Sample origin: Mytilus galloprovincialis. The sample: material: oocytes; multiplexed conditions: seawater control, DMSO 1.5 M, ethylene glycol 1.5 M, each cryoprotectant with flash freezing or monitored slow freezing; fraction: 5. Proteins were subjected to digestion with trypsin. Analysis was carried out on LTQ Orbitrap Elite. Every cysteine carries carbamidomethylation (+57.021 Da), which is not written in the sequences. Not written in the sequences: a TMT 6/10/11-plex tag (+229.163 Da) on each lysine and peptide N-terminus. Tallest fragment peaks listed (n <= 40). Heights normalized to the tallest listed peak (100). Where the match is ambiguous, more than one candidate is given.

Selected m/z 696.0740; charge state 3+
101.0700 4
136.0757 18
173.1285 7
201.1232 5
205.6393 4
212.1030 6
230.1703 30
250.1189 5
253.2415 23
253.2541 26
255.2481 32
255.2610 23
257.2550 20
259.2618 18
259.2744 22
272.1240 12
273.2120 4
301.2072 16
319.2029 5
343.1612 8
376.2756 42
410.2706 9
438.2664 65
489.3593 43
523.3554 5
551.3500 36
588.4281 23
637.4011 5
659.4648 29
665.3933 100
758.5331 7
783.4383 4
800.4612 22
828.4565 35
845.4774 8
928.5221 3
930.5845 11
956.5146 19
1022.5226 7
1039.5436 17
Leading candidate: AHLNYQTVGDVAVIK (very high)
Modifications: only the fixed ones
Chemical formula: C89[13C]8H158N22[15N]2O26
Calculated mass: 2085.1988 Da
Error: +0.6 ppm
Share of listed intensity explained: 74%
Backbone bonds with an ion: 12 of 14
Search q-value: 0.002
Protein match: Trifunctional enzyme subunit alpha, mitochondrial (MGAL_10B033388, A0A8B6CMG1)
Position in protein: 38-52
Protein's organism: Mytilus galloprovincialis
Neutral mass: 2085.200 Da
Residues the ladder does not order: T7-V8, G9-D10
Annotation: [(376.2756, "y1"), (489.3593, "y2"), (588.4281, "y3"), (659.4648, "y4"), (758.5331, "y5"), (930.5845, "y7"), (301.2072, "b1"), (438.2664, "b2"), (551.3500, "b3"), (665.3933, "b4"), (828.4565, "b5"), (956.5146, "b6"), (1039.5436, "b7-H2O"), (273.2120, "a1"), (410.2706, "a2"), (523.3554, "a3"), (637.4011, "a4"), (800.4612, "a5"), (928.5221, "a6"), (173.1285, "internal TV-CO"), (201.1232, "internal TV"), (272.1240, "internal VGD"), (343.1612, "internal GDVA"), (101.0700, "Imm-Q"), (136.0757, "Imm-Y"), (230.1703, "intact tag")]